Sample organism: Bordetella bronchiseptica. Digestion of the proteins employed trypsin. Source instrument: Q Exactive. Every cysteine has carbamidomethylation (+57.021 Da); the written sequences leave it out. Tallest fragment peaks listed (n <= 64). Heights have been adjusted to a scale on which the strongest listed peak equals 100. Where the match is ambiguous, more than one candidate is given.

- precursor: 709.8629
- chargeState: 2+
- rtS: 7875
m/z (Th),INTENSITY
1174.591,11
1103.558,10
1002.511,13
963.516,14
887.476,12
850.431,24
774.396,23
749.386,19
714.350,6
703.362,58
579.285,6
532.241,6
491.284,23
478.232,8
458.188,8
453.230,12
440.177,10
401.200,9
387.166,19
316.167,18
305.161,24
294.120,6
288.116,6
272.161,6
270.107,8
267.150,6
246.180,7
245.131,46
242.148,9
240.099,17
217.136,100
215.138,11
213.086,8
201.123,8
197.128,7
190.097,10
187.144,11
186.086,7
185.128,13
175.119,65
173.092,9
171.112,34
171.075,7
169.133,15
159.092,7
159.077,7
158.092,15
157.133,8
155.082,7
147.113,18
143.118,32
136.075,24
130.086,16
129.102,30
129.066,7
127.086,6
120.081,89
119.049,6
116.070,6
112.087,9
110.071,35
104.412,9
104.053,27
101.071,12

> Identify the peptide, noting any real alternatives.
MLATDLAPDSGTVK - very strong, 99%

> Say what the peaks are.
104.05 is M immonium; 129.10 is y1-H2O; 130.09 is y1-NH3; 147.11 is y1; 217.14 is a2; 245.13 is b2; 246.18 is y2; 270.11 is internal-ATD-H2O; 288.12 is internal-ATD; 316.17 is b3; 401.20 is internal-LATD; 458.19 is internal-PDSGT; 491.28 is y5; 532.24 is b5; 579.29 is y12-NH3++; 703.36 is y7; 774.40 is y8; 887.48 is y9; 1002.51 is y10; 1103.56 is y11; 1174.59 is y12

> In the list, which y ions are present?
y1, y2, y5, y7, y8, y9, y10, y11 and y12.